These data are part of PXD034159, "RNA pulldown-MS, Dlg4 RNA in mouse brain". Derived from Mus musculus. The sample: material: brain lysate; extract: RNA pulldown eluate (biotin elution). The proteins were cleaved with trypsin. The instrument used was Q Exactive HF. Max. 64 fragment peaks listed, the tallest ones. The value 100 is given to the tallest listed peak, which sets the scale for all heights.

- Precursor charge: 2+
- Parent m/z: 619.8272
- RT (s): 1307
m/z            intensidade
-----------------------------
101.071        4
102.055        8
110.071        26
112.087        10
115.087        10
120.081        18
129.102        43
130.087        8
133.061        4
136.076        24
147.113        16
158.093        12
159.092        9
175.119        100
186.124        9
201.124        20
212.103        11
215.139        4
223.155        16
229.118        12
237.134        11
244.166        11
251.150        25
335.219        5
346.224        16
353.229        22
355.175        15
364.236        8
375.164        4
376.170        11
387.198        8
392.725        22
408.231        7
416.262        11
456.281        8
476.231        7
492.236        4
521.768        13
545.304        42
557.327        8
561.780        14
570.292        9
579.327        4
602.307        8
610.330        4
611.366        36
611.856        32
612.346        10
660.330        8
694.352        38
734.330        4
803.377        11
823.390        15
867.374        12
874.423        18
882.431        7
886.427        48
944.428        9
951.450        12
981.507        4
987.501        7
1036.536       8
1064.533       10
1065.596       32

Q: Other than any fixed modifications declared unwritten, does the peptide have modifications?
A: Yes. To be listed: deamidation on N6.

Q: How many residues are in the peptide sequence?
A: Peptide length = 10 residues.

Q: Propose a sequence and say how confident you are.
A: {"VPRPEN[Deamidated]EQLR": "99%"}

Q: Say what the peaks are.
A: imm(Q) 101.071, imm(E) 102.055, imm(R-NH3) 112.087, y1-NH3 158.093, y1 175.119, b3-H2O 335.219, b3 353.229, y3 416.262, b8 2+ 476.231, y8 2+ 521.768, y4 545.304, y9-NH3 2+ 561.780, y9 2+ 570.292, b5 579.327, y5 660.330, b6 694.352, b7 823.390, y7 886.427, b8 951.450, a9 1036.536, b9 1064.533

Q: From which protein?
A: Protein LSM14 homolog A (Lsm14a, Q8K2F8), residues 244 to 253.

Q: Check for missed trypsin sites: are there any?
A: Count: 0.

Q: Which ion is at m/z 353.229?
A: The m/z 353.229 peak is b3, meaning the first 3 residues (VPR), charge 1+.

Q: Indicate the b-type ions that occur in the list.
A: b3, b5, b6, b7, b8 and b9.